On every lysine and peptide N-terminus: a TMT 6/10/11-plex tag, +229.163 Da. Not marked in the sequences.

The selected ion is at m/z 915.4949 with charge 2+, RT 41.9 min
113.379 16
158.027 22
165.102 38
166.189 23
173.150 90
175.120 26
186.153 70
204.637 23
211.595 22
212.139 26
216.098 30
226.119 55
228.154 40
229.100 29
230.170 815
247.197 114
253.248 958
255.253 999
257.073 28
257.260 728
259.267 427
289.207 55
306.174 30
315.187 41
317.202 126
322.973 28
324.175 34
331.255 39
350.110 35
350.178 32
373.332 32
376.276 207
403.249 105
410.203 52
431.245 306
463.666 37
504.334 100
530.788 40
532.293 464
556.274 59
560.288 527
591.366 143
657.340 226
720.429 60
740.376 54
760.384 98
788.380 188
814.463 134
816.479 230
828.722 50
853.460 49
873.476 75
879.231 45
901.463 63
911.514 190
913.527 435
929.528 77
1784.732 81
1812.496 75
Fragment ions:
m/z 230.170: tag ion
m/z 289.207: a1
m/z 317.202: b1
m/z 376.276: y1
m/z 403.249: a2
m/z 410.203: PPQS internal
m/z 431.245: b2
m/z 504.334: y2
m/z 532.293: a3
m/z 560.288: b3
m/z 591.366: y3
m/z 657.340: b4
m/z 740.376: b5-64
m/z 816.479: y5
m/z 853.460: b6-64
m/z 913.527: y6
Proposed peptide: SNEPM[Oxidation]LPPQSQK, 50%; else SNEPMLP[Oxidation]PQSQK, 45%
Measured neutral mass: 1828.975 Da

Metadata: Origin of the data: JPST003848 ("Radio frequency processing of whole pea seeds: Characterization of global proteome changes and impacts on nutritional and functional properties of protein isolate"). The sample was taken from Lathyrus oleraceus subsp. oleraceus. Sample details: material: seed protein isolate. Proteins were proteolysed with trypsin. Data acquired on Q Exactive.